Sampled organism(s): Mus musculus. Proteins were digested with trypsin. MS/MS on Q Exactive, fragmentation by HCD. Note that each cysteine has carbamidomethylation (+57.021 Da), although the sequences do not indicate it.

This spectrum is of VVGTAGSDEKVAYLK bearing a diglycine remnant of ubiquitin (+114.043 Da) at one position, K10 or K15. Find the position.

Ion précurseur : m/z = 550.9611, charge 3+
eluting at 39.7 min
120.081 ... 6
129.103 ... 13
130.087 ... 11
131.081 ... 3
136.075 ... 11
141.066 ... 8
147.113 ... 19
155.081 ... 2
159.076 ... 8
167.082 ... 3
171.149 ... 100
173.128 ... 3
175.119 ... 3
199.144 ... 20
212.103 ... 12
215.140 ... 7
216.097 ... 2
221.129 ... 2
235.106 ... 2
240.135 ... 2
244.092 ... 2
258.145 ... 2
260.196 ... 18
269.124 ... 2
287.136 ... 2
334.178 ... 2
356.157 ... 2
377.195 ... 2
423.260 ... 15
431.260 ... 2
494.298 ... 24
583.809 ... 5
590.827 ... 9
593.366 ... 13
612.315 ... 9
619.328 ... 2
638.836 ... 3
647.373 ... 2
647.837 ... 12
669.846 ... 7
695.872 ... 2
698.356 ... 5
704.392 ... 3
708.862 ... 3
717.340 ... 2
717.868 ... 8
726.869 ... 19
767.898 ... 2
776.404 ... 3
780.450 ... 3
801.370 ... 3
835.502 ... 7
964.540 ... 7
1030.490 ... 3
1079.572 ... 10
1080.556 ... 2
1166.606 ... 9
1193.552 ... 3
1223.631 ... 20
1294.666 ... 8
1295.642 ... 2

A modification at K10 accounts for y1 at 147.113, y2 at 260.196 and y4 at 494.298, whereas one at K15 does not. The modification lies on K10, hence VVGTAGSDEK[+114.0429]VAYLK.

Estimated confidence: 0.99
Assigned peaks:
129.10	y1-18
130.09	y1-17
131.08	int. GT-28
136.08	Y immonium
141.07	int. GT-18
147.11	y1
159.08	int. GT
171.15	a2
199.14	b2
216.10	int. AGS
235.11	int. AY
240.14	int. VGT-18
258.15	int. VGT
260.20	y2
287.14	int. GTAG
334.18	int. VAY
423.26	y3
494.30	y4
583.81	y9^2
593.37	y5
612.32	y10^2
638.84	y11-18^2
647.84	y11^2
698.36	y12^2
717.87	y13-18^2
726.87	y13^2
767.90	y14-17^2
776.40	y14^2
835.50	y6
964.54	y7
1079.57	y8
1166.61	y9
1223.63	y10
1294.67	y11